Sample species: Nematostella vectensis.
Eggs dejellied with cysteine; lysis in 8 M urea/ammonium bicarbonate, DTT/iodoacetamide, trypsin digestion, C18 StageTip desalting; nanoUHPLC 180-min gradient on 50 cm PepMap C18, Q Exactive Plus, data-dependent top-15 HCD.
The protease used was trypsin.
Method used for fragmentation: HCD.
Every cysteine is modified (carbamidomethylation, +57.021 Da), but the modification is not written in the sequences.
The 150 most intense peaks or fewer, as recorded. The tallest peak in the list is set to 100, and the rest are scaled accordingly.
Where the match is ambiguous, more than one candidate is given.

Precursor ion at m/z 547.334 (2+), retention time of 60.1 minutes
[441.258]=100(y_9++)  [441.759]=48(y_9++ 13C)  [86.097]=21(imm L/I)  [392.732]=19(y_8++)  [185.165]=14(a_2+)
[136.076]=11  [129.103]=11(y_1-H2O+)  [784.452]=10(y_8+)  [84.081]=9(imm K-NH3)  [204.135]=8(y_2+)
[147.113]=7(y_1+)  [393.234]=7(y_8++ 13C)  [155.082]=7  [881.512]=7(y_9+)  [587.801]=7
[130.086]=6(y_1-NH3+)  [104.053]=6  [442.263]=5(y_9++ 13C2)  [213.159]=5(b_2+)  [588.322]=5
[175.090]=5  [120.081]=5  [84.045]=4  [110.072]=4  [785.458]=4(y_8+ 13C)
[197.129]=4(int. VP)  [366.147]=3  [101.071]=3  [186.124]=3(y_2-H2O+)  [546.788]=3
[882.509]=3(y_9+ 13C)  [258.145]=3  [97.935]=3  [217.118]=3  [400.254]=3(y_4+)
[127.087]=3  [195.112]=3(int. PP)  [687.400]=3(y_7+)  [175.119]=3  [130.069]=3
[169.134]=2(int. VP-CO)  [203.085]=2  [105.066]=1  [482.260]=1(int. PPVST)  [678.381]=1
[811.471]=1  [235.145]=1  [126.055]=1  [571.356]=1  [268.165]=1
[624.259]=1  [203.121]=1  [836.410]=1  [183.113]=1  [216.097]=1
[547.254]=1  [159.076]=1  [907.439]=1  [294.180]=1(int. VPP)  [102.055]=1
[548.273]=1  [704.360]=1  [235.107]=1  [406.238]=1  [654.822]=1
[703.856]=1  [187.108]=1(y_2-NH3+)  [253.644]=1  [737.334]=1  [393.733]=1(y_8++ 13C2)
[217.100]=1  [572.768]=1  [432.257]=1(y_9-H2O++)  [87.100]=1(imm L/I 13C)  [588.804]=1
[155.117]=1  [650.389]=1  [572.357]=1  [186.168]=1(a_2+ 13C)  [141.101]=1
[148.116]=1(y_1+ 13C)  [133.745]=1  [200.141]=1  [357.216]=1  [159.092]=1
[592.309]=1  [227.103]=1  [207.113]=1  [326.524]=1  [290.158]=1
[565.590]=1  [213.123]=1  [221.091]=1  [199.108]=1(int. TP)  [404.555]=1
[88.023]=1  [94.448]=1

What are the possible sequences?
1. IVPPVSTPVGK: 99%